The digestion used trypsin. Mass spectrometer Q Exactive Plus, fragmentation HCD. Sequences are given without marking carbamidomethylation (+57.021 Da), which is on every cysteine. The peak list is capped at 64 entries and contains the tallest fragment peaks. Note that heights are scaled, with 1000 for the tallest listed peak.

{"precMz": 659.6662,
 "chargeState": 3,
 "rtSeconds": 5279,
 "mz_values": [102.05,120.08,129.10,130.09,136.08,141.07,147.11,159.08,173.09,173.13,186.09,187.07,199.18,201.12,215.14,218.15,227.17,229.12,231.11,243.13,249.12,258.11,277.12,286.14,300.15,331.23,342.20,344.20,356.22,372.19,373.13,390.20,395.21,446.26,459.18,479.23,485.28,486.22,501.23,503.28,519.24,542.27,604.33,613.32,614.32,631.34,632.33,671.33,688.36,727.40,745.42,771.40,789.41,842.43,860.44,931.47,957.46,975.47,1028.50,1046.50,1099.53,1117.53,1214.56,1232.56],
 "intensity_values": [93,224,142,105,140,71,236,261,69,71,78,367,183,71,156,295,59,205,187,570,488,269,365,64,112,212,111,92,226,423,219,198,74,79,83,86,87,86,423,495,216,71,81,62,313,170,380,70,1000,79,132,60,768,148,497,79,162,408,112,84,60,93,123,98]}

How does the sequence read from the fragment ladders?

For the precursor at m/z 659.6662 in charge state 3+, the neutral mass is 1975.977 Da.

y series, C-terminal residue first, counted from water plus a proton (19.018):
y1 147.11: +128.09 = K
y2 218.15: +71.04 = A
y3 331.23: +113.08 = L/I
y4 446.26: +115.03 = D
y5 503.28: +57.02 = G
y6 631.34: +128.06 = Q
y7 688.36: +57.02 = G
y8 789.41: +101.05 = T
y(n) 975.47: +186.06 = possibly W, or A + D, or E + G (order not shown)
y(n) 1046.50: +71.03 = A
y(n) 1232.56: +186.06 = possibly W, or A + D, or E + G (order not shown)
MH+ - last y ion: 744.42 = a gap that this step does not resolve

b fragments, read from the N-terminus, starting with one proton (1.007):
b2 277.12: +276.11 = possibly E + F (order not shown)
b3 390.20: +113.08 = L/I
b4 519.24: +129.04 = E
b5 632.33: +113.09 = L/I
b6 745.42: +113.09 = L/I
b7 860.44: +115.02 = D
b8 931.47: +71.03 = A
b(n) 1117.53: +186.06 = possibly W, or A + D, or E + G (order not shown)

Joining the ladders at b 1117.53 and y 975.47: 115.01 = D
Joining the ladders at b 1117.53 and y 789.41: 71.05 = A

That gives (276.11 Da)LELLDAADATGQGDLAK; these steps do not settle the rest. Mass does not tell L from I, so L stands for either.

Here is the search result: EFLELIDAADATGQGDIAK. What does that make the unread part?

276.11 = EF (calculated 276.111)
The whole peptide comes to 1975.974 Da, against 1975.977 measured.

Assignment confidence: very high
Peaks accounted for:
102.05: a1
120.08: Imm-F
129.10: y1-H2O
130.09: y1-NH3
141.07: TG-H2O internal
147.11: y1
159.08: TG internal
173.09: AT internal
186.09: GQ internal
187.07: DA internal
199.18: LI-CO internal
201.12: y2-NH3
215.14: LE-CO internal
218.15: y2
227.17: LI internal
229.12: ID internal
243.13: LE internal
249.12: a2
258.11: DAA internal
277.12: b2
286.14: GDI internal
300.15: IDA internal
331.23: y3
342.20: LID internal
356.22: LEL internal
372.19: b3-H2O
373.13: DAAD internal
390.20: b3
395.21: y8^2
446.26: y4
479.23: y10-H2O^2
501.23: b4-H2O
503.28: y5
519.24: b4
604.33: a5
613.32: y6-H2O
614.32: b5-H2O
631.34: y6
632.33: b5
671.33: y7-NH3
688.36: y7
727.40: b6-H2O
745.42: b6
771.40: y8-H2O
789.41: y8
842.43: b7-H2O
860.44: b7
931.47: b8
957.46: y10-H2O
975.47: y10
1028.50: y11-H2O
1046.50: y11
1099.53: b10-H2O
1117.53: b10
1214.56: y13-H2O
1232.56: y13